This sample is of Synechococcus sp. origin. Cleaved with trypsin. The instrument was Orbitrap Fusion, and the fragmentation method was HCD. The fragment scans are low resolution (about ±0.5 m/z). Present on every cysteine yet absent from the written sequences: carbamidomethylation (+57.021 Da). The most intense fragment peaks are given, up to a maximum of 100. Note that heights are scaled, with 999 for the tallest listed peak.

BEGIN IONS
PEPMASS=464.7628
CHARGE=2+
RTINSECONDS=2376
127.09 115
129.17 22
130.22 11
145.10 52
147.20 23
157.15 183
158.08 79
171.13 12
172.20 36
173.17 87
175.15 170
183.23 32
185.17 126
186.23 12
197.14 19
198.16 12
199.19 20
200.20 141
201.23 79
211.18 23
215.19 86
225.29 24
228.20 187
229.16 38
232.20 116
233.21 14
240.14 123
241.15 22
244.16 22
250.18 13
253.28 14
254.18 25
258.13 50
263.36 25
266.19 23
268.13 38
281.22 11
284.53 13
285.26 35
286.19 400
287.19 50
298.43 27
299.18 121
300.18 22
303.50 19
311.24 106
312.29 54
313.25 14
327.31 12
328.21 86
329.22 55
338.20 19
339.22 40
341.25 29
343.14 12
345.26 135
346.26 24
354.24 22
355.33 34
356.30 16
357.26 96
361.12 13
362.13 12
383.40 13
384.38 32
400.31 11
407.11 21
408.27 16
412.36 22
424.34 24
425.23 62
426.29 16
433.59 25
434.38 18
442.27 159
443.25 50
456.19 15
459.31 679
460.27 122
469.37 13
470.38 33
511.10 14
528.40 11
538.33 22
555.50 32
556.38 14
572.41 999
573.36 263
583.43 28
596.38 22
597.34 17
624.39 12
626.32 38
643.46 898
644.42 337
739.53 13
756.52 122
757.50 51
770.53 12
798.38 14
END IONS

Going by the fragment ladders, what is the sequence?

Precursor record: m/z 464.7628 | charge 2+ | neutral mass 927.511 Da.

Series: y; read from: C-terminus; start: water plus a proton (19.018):
y1 175.15: +156.13 = R
y2 232.20: +57.05 = G
y3 345.26: +113.06 = L/I
y4 459.31: +114.05 = N
y5 572.41: +113.10 = L/I
y6 643.46: +71.05 = A
y7 756.52: +113.06 = L/I
What is left from the last y ion to MH+: 172.00 = a gap (could be A + T, or D + G, in either order)

b ions in order from the N-terminus, measured from a proton (1.007):
b2 173.17: +172.16 = a gap (could be A + T, or D + G, in either order)
b3 286.19: +113.02 = L/I
b4 357.26: +71.07 = A
b5 470.38: +113.12 = L/I

Sequence with mass gaps: (172.16 Da)LALNLGR. L stands for leucine or isoleucine, which have the same mass.

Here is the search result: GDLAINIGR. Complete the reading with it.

GD accounts for the 172.16 gap (calc. 172.048).
Calculated mass 927.514 Da; observed 927.511 Da.

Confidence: 99%
Fragment assignments:
y1: 175.15
y2: 232.20
y3: 345.26
y4: 459.31
y5: 572.41
y6: 643.46
y7: 756.52
b2: 173.17
b3: 286.19
b4: 357.26
b5: 470.38
y1-H2O: 157.15
y2-NH3: 215.19
y3-NH3: 328.21
b3-H2O: 268.13
b4-H2O: 339.22
a2: 145.10
a3: 258.13
y4-NH3 or a5: 442.27
y4 isotope: 460.27
y5 isotope: 573.36
y6 isotope: 644.42
y7 isotope: 757.50